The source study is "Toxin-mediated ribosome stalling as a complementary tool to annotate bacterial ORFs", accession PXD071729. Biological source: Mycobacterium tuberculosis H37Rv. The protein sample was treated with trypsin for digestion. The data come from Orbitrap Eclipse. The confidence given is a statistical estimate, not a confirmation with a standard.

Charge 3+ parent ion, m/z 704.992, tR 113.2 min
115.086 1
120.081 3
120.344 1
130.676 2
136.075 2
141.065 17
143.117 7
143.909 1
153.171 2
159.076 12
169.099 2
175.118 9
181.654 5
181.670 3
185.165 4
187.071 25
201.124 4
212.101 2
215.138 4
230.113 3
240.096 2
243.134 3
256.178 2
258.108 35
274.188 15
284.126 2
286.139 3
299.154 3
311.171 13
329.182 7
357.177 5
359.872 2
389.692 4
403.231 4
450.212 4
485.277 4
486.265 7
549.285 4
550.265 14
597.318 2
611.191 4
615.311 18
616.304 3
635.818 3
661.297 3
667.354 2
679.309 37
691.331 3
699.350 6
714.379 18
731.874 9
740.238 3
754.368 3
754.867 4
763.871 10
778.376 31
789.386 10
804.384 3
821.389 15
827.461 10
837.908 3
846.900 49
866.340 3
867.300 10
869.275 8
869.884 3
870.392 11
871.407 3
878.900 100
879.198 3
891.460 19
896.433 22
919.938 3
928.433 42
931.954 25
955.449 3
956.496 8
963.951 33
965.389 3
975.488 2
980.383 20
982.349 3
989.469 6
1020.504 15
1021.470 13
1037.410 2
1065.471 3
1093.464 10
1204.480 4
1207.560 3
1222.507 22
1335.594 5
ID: ADAVDDEELLELVEM(+15.99)EVR and a sodium ion in place of a proton (+21.982 Da), position not fixed by the fragments
How sure: high
From protein: Elongation factor Tu (tuf, P9WNN1)
Residues: 140-157
Species: Mycobacterium tuberculosis
Observed mass: 2111.954 Da
Annotated peaks: {"a2": 159.08, "y1": 175.12, "b2": 187.07, "int. LE-CO": 215.14, "a3": 230.11, "b3-H2O": 240.10, "int. LE": 243.13, "y2-H2O": 256.18, "b3": 258.11, "y2": 274.19, "int. DAV": 286.14, "a4": 329.18, "b4": 357.18, "y6^2": 389.69, "y3": 403.23, "y4-CH4SO": 486.27, "y4": 550.27, "y5-CH4SO": 615.31, "y5-H2O": 661.30, "y11-CH4SO^2": 667.35, "y5": 679.31, "y11^2": 699.35, "y6-CH4SO": 714.38, "y12-CH4SO^2": 731.87, "y12-H2O^2": 754.87, "y12^2": 763.87, "y6": 778.38, "y13-CH4SO^2": 789.39, "y13^2": 821.39, "y7-CH4SO": 827.46, "y14-CH4SO^2": 846.90, "b8": 867.30, "y14-NH3^2": 870.39, "y14^2": 878.90, "y7": 891.46, "y15-CH4SO^2": 896.43, "y15^2": 928.43, "y16-CH4SO^2": 931.95, "y16^2": 963.95, "b9": 980.38, "y17-CH4SO^2": 989.47, "y8": 1020.50, "y17^2": 1021.47, "a10": 1065.47, "b10": 1093.46, "b11": 1222.51, "b12": 1335.59}